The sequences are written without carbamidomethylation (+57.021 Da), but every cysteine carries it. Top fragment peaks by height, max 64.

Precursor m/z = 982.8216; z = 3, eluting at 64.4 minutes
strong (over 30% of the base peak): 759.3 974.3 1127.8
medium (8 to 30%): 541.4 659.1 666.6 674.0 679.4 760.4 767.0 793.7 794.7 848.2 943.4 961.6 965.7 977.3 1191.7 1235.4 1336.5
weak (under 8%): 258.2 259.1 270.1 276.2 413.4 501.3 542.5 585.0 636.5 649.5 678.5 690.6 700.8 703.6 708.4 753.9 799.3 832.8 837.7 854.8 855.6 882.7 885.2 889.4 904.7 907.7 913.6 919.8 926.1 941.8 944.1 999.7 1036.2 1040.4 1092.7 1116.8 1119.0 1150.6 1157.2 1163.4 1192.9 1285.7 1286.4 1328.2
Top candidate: M(ox)QTTSGAPILRQDLGVEETAESDNIVR (99%)
Mods: oxidation on M1; Precursor error: +1.0 ppm; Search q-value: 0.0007; From protein: Uncharacterized protein (BK022_25520, A0A1S1P0E1); Protein's organism: Methylorubrum extorquens
Identified fragments: 501.3 y(4), 703.6 y(6), 1127.8 y(20) 2+, 1163.4 y(21) 2+, 1191.7 y(22) 2+, 1235.4 y(23) 2+, 1285.7 y(24) 2+, 1336.5 y(25) 2+, 276.2 b(2), 708.4 b(13) 2+, 793.7 b(15) 2+, 907.7 b(17) 2+, 258.2 b(2)-H2O, 259.1 b(2)-NH3

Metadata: The origin of the sample is Methylorubrum extorquens PA1. Sample conditions: strain: PA1; material: bacterial cells. Peptides were generated by digestion with trypsin. Run on Orbitrap Fusion, fragmented with HCD. The fragment scans are low resolution (about ±0.5 m/z).